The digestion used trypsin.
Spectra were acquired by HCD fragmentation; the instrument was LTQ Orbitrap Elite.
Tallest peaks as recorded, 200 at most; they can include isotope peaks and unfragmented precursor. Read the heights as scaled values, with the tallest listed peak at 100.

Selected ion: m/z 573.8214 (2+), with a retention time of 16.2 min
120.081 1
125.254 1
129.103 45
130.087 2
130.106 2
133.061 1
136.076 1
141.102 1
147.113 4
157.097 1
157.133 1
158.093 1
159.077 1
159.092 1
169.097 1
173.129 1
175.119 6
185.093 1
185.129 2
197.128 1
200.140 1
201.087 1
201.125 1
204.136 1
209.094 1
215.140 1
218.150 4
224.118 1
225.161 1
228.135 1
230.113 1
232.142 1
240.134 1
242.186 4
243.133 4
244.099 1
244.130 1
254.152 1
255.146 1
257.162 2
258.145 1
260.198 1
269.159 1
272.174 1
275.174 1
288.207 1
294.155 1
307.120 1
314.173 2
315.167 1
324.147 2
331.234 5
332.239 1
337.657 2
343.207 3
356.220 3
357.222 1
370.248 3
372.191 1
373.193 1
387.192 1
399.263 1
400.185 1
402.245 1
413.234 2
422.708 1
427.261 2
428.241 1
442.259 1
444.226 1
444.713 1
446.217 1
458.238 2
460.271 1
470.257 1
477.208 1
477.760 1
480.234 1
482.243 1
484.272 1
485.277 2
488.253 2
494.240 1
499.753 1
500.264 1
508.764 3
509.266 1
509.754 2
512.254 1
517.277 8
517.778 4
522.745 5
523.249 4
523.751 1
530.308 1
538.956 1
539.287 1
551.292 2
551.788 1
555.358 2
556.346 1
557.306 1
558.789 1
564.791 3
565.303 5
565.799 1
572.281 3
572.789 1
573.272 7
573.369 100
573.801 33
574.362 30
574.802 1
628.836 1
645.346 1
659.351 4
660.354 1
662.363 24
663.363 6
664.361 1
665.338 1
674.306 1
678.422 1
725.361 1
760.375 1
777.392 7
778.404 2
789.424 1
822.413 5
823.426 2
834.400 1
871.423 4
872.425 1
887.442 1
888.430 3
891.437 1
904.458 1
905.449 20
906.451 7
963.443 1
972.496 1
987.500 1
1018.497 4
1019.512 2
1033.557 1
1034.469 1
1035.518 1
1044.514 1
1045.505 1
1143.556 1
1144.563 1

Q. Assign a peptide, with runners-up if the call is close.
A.
1. IKQDPNYLR 0.90

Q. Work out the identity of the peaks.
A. 136.076 Imm-Y, 158.093 y1-NH3, 175.119 y1, 225.161 b2-NH3, 242.186 b2, 288.207 y2, 370.248 b3, 372.191 int(KQD), 373.193 int(KQD) 13C, 444.226 y7-H2O++, 444.713 y7-NH3++, 477.760 b8-H2O++, 485.277 b4, 488.253 int(PNYL), 508.764 y8-NH3++, 509.266 y8-NH3++ 13C, 517.277 y8++, 517.778 y8++ 13C, 565.303 y4, 645.346 y5-NH3, 662.363 y5, 663.363 y5 13C, 664.361 y5 13C2, 760.375 y6-NH3, 777.392 y6, 887.442 y7-H2O, 888.430 y7-NH3, 905.449 y7, 906.451 y7 13C, 1033.557 y8

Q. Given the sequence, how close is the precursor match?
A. The m/z calculates to 573.8169, so the error is +7.8 ppm.

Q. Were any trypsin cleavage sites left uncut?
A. Missed after K2; count 1.

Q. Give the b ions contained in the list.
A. b2, b3 and b4.